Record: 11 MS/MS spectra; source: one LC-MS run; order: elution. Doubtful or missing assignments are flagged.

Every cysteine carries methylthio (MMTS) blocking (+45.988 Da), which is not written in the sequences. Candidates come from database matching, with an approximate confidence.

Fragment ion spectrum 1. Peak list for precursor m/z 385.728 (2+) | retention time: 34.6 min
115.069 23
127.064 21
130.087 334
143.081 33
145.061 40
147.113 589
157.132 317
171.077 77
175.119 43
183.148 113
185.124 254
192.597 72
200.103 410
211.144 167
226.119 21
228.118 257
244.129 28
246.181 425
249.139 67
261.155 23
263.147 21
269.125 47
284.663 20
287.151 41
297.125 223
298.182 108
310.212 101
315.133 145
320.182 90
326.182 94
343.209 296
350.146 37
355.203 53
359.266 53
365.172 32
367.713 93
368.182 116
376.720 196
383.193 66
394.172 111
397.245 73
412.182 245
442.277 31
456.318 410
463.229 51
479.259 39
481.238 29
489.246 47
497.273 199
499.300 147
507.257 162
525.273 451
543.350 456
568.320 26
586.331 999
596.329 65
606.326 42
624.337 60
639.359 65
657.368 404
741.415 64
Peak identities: none made
Potential peptides: not identified
Measured neutral mass: 769.441 Da

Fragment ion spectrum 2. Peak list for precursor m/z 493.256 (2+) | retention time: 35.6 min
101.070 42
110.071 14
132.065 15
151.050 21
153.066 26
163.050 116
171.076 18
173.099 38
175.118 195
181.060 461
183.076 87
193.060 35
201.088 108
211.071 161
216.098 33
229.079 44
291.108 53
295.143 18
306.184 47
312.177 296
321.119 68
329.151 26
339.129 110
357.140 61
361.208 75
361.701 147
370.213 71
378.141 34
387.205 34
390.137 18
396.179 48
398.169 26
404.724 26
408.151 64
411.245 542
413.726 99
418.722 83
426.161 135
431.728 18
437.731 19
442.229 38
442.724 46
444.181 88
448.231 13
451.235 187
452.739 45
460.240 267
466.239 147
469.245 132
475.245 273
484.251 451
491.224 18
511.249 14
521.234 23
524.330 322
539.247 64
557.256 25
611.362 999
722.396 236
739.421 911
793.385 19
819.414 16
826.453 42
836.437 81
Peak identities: none made
Potential peptides: unassigned
Measured neutral mass: 984.497 Da

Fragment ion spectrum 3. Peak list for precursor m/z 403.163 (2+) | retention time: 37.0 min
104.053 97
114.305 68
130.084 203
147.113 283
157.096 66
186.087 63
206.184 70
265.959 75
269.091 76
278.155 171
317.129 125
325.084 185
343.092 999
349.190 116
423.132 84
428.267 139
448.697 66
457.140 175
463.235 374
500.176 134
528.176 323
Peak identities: none made
Potential peptides: no peptide assigned
Measured neutral mass: 804.311 Da

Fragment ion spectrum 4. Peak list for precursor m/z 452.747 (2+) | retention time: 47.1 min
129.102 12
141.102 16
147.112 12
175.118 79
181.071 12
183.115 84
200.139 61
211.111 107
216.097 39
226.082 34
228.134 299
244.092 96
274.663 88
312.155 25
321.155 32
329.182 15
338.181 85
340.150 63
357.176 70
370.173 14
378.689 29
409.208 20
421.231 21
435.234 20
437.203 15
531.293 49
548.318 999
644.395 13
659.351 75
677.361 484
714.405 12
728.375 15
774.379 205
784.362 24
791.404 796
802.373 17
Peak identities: 175.118: y1 | 338.181: y2 | 548.318: y4 | 274.663: y4 2+ | 677.361: y5 | 791.404: y6 | 228.134: b2 | 357.176: b3 | 321.155: y2-NH3 | 531.293: y4-NH3 | 659.351: y5-H2O | 774.379: y6-NH3 | 340.150: b3-NH3 | 437.203: b4-NH3 | 200.139: a2 | 329.182: a3 | 216.097: int NE-CO | 226.082: int NE-H2O | 244.092: int NE
Potential peptides:
- INEPLYR (prob. 0.90)
Elemental formula: C41H65N11O12; Measured neutral mass: 903.479 Da

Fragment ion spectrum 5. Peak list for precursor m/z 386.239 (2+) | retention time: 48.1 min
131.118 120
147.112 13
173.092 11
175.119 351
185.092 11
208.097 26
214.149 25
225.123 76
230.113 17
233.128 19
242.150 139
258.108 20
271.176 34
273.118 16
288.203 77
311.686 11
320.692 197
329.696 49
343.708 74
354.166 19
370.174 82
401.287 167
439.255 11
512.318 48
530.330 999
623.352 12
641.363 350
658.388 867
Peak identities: 175.119: y1 | 288.203: y2 | 401.287: y3 | 530.330: y4 | 658.388: y6 | 329.696: y6 2+ | 242.150: b3 | 271.176: y2-NH3 | 512.318: y4-H2O | 641.363: y6-NH3 | 320.692: y6-H2O 2+ | 258.108: int AGE
Potential peptides:
- LAGELLR (prob. 0.85)
Elemental formula: C34H62N10O10; Measured neutral mass: 770.463 Da

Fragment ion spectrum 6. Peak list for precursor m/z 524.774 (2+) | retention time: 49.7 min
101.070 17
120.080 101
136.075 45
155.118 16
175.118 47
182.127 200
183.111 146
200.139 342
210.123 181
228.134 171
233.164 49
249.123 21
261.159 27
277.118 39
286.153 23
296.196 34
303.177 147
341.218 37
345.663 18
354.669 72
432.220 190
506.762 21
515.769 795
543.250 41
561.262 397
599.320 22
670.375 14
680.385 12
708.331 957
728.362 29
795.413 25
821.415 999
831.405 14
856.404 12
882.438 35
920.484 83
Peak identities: 175.118: y1 | 432.220: y3 | 561.262: y4 | 708.331: y5 | 354.669: y5 2+ | 821.415: y6 | 228.134: b2 | 341.218: b3 | 286.153: y2-H2O | 543.250: y4-H2O | 345.663: y5-H2O 2+ | 210.123: b2-H2O | 599.320: b5-H2O | 728.362: b6-NH3 | 200.139: a2 | 515.769: precursor-H2O 2+ | 233.164: int IF-CO | 249.123: int FE-CO | 261.159: int IF | 277.118: int FE | 101.070: Q immonium | 120.080: F immonium
Potential peptides:
- LNIFEQER (prob. 0.70)
- NLIFQEER (prob. 0.10)
Measured neutral mass: 1047.533 Da

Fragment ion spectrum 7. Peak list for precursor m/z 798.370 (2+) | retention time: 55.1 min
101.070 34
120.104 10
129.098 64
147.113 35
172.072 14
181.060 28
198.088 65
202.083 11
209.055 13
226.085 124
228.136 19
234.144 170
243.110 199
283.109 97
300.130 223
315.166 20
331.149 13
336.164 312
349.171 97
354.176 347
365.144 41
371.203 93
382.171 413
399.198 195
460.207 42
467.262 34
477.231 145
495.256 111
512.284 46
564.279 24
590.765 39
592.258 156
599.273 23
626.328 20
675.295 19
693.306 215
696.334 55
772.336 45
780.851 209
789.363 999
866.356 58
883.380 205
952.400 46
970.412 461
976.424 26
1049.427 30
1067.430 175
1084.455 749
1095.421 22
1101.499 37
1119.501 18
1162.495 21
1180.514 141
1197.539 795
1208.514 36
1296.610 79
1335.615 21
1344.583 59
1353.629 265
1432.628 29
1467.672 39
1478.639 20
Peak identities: none made
Potential peptides: unknown
Measured neutral mass: 1594.725 Da

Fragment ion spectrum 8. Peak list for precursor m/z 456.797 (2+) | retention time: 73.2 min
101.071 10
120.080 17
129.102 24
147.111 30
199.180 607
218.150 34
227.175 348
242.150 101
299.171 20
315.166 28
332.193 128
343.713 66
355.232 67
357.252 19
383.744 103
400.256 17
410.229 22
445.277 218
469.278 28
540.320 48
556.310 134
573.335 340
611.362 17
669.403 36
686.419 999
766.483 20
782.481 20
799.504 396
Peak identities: 147.111: y1 | 218.150: y2 | 332.193: y3 | 445.277: y4 | 573.335: y5 | 686.419: y6 | 343.713: y6 2+ | 799.504: y7 | 400.256: y7 2+ | 227.175: b2 | 766.483: b7 | 129.102: y1-H2O | 315.166: y3-NH3 | 556.310: y5-NH3 | 782.481: y7-NH3 | 199.180: a2 | 242.150: int IQ | 299.171: int LNA | 355.232: int LIQ | 469.278: int IQLN | 101.071: Q immonium
Potential peptides:
- ILIQLNAK (prob. 0.98)
Elemental formula: C42H77N11O11; Measured neutral mass: 911.579 Da

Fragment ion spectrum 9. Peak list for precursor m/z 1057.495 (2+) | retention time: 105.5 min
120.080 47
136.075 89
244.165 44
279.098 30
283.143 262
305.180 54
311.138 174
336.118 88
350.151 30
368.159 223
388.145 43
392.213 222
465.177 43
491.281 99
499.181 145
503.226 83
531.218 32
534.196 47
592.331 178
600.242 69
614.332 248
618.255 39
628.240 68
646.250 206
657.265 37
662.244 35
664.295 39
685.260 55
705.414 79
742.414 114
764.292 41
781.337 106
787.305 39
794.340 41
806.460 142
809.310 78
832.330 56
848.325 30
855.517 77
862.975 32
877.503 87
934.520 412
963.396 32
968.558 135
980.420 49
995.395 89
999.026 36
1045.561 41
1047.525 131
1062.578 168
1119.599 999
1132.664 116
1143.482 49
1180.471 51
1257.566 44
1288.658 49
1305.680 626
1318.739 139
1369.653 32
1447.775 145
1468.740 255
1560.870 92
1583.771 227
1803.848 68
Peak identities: none made
Potential peptides: none found
Measured neutral mass: 2112.975 Da

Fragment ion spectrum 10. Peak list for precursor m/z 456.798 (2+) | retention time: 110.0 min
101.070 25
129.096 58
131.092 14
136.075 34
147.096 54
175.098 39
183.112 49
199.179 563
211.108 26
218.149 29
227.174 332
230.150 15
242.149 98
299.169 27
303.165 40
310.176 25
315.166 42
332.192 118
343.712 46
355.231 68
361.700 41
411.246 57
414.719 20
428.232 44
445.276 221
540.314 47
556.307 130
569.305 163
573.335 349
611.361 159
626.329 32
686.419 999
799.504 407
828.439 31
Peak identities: 218.149: y2 | 332.192: y3 | 445.276: y4 | 573.335: y5 | 686.419: y6 | 343.712: y6 2+ | 799.504: y7 | 227.174: b2 | 315.166: y3-NH3 | 556.307: y5-NH3 | 199.179: a2 | 242.149: int IQ | 299.169: int LNA | 355.231: int LIQ | 101.070: Q immonium
Potential peptides:
- ILIQLNAK (prob. 0.95)
Elemental formula: C42H77N11O11; Measured neutral mass: 911.581 Da

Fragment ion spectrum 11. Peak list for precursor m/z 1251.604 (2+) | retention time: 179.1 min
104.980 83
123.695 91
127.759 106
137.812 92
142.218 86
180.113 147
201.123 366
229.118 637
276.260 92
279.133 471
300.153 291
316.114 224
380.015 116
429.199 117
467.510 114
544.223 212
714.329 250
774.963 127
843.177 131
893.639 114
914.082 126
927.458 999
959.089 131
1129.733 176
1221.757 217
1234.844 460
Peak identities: none made
Potential peptides: no reliable match
Measured neutral mass: 2501.193 Da

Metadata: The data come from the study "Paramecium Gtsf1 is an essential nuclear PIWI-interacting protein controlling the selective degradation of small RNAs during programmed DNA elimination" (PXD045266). Derived from Paramecium triaurelia. Anti-FLAG M2 agarose IP of whole-cell lysates; on-bead TCEP/MMTS reduction-alkylation and trypsin digestion; nano-LC RP-18 (0-35% ACN, 160 min) on an Orbitrap Elite with data-dependent MS/MS; label-free quantification. Sample details: strain: 51; material: whole cells; time: about 1.5 h before onset of autogamy; extract: anti-FLAG immunoprecipitation. Digested with trypsin. The data come from LTQ Orbitrap Elite.